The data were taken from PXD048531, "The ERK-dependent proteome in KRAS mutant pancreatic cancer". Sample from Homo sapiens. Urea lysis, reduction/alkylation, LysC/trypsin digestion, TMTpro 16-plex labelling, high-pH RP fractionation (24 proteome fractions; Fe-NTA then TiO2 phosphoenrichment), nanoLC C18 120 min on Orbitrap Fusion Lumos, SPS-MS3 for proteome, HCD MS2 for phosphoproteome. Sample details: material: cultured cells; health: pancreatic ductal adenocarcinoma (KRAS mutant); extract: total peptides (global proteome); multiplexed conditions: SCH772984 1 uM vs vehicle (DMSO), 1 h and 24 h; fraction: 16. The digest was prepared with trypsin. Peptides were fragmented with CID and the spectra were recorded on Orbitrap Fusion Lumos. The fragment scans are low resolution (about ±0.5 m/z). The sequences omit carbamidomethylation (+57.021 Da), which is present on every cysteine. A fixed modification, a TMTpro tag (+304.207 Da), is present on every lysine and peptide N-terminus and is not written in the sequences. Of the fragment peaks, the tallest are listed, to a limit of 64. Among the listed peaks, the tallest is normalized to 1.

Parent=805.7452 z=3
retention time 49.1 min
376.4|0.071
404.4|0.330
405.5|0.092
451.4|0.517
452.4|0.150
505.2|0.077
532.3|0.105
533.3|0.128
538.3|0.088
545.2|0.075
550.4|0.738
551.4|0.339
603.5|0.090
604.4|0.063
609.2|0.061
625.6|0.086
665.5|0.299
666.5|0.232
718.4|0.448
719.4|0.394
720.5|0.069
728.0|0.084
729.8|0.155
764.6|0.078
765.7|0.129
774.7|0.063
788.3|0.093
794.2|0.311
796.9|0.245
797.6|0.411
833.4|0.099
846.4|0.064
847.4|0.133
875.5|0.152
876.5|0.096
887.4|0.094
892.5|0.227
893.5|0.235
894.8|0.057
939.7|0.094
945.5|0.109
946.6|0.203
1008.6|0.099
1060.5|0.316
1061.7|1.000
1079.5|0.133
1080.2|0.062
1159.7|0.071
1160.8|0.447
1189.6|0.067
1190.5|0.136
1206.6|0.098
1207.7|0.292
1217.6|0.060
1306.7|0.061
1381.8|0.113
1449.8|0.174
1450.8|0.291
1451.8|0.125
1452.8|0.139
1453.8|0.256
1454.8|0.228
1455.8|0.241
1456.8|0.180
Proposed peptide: SLSLQQQQDGDNGDSSK
P(correct): 99%
Next best: none found
Modifications: only the fixed ones
Molecular formula: C86[13C]14H165N25[15N]4O39
Monoisotopic mass: 2414.2171 Da
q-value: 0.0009
Protein: Ubiquitin carboxyl-terminal hydrolase 47 (USP47, Q96K76)
Neutral mass: 2414.214 Da
Annotated peaks: 451.4 [y1] | 452.4 [y1 isotope] | 538.3 [y2] | 625.6 [y3] | 728.0 [y11++] | 797.6 [y5] | 833.4 [b5] | 893.5 [y6-H2O] | 939.7 [b15++] | 1008.6 [y7-H2O] | 1061.7 [a7] | 1217.6 [b8]